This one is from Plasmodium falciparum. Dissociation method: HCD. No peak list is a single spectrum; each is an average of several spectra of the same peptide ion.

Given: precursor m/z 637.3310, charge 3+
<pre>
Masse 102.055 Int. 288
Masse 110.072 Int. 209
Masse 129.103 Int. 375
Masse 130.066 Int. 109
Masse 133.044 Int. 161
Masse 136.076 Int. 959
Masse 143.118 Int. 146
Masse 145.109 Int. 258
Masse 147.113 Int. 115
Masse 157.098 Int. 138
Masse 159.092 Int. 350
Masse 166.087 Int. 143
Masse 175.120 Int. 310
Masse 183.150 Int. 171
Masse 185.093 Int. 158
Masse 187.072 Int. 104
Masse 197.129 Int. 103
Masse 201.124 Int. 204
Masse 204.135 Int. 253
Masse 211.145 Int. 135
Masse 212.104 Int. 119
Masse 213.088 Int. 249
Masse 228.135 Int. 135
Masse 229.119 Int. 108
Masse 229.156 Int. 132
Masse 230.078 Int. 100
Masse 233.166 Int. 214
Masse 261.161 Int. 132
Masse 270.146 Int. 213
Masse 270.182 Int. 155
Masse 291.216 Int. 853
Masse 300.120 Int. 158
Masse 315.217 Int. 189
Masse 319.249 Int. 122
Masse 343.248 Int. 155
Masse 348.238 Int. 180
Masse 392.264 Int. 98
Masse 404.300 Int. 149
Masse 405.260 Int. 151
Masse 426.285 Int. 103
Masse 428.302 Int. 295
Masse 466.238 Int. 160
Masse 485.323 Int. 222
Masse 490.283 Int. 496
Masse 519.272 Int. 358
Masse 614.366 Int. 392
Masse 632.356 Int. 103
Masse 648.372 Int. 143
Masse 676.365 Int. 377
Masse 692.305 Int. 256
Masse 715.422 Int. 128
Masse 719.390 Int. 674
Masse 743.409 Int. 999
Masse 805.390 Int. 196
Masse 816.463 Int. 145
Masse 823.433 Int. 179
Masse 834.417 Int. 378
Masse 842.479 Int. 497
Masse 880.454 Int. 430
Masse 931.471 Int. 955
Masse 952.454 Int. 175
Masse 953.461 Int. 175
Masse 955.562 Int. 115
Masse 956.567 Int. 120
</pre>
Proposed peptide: [+144.1021]-VVM[+15.9949]WFGVPDSLAC[+57.0215]IR 0.98
Mods: an iTRAQ 4-plex tag on the N-terminus, oxidation on M3 and carbamidomethylation on C13 | Chemical formula: C84[13C]3H136N21[15N]O22S2 | Intensity explained: 36%
Fragment annotation: 133.044 is immonium C(cam); 145.109 is tag ion; 159.092 is immonium W; 175.120 is y(1)+; 300.120 is PDS internal; 343.248 is b(2)+; 426.285 is b(3)-CH4SO+; 466.238 is y(8)++; 490.283 is b(3)+; 519.272 is y(4)+; 632.356 is y(5)+; 648.372 is a(4)+; 676.365 is b(4)+; 719.390 is y(6)+; 816.463 is b(6)-CH4SO+; 823.433 is b(5)+; 834.417 is y(7)+; 880.454 is b(6)+; 931.471 is y(8)+